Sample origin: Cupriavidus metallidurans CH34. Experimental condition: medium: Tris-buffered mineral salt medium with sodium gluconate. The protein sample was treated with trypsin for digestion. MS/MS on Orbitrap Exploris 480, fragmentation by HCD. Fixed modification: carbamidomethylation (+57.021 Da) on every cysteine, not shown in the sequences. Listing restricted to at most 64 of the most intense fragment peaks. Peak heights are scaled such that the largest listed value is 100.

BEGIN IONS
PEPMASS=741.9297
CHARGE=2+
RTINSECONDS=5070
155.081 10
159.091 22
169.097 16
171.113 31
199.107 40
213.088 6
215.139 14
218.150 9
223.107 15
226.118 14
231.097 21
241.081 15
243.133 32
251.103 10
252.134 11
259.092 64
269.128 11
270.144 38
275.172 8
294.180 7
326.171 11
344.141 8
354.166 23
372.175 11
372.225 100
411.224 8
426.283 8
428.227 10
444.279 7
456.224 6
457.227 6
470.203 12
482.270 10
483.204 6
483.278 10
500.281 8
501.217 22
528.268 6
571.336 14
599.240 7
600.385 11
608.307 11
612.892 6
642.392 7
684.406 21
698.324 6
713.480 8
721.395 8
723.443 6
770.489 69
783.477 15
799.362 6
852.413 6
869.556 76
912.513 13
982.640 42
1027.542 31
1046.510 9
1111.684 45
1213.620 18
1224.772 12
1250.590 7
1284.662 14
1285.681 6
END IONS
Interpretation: EEIEIVGIRPTVK, high
Modified residues: none
Calculated mass: 1481.8453 Da
Precursor mass error: -0.3 ppm
Matched intensity: 39%
From protein: Elongation factor Tu (tuf1, Q1LI13)
Protein positions: 243-255
Observed mass: 1481.845 Da
Cleavage: one end was not made by the enzyme
Residues whose order the peaks leave open: P10-K13
Peak annotations:
231.097 → a2
241.081 → b2-H2O
259.092 → b2
354.166 → b3-H2O
372.175 → b3
426.283 → y8-H2O++
444.279 → y4
483.204 → b4-H2O
501.217 → b4
600.385 → y5
612.892 → y11++
713.480 → y6
770.489 → y7
869.556 → y8
982.640 → y9
1111.684 → y10
1224.772 → y11